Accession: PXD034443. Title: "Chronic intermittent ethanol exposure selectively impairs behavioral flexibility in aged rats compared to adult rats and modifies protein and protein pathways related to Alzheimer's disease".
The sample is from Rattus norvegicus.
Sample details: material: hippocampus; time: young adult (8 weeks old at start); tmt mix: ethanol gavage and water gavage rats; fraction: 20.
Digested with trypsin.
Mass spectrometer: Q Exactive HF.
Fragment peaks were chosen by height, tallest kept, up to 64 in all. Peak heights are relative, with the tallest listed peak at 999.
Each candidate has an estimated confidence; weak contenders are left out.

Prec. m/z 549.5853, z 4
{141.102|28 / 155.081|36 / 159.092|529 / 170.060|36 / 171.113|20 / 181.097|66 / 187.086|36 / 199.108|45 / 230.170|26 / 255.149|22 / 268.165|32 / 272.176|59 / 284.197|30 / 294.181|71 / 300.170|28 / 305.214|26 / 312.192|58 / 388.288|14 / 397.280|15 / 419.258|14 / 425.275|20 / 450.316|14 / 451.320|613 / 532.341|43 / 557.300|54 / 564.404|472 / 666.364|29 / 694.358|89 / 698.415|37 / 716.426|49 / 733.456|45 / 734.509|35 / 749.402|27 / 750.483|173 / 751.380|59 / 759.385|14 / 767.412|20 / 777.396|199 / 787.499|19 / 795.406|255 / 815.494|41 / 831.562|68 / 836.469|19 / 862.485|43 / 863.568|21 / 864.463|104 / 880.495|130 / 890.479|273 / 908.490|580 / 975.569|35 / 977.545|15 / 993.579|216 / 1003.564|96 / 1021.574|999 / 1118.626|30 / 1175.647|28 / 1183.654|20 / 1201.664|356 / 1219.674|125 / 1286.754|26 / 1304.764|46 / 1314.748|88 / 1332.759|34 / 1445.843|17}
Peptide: [TMTpro]-HDHTLIPTILWLK[TMTpro]
Match probability: 0.99
Other candidates: n/a
Mods: a TMTpro tag on the N-terminus and a TMTpro tag on K13; Formula: C92[13C]14H169N21[15N]4O24; Calculated monoisotopic mass: 2194.3123 Da; Intensity explained: 86%; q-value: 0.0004; Measured neutral mass: 2194.312 Da; Stretches of unproven order: H1-D2
Explained peaks: 159.09 (imm. W) | 171.11 (internal-PT-CO) | 181.10 (internal-PT-H2O) | 199.11 (internal-PT) | 272.18 (internal-LW-CO) | 294.18 (internal-IPT-H2O) | 300.17 (internal-LW) | 305.21 (tag ion) | 312.19 (internal-IPT) | 425.28 (internal-TLIP) | 451.32 (y1) | 557.30 (b2) | 564.40 (y2) | 666.36 (a3) | 694.36 (b3) | 733.46 (y3-NH3) | 750.48 (y3) | 767.41 (a4) | 777.40 (b4-H2O) | 795.41 (b4) | 863.57 (y4) | 880.50 (a5) | 890.48 (b5-H2O) | 908.49 (b5) | 993.58 (a6) | 1003.56 (b6-H2O) | 1021.57 (b6) | 1118.63 (b7) | 1201.66 (b8-H2O) | 1219.67 (b8) | 1304.76 (a9) | 1314.75 (b9-H2O) | 1332.76 (b9) | 1445.84 (b10)
Probable co-eluting peptide: [TMTpro]-NLPSVPGLLK[TMTpro] (3+), giving 532.34 (b2) | 716.43 (b4) | 734.51 (y4) | 815.49 (b5) | 831.56 (y5)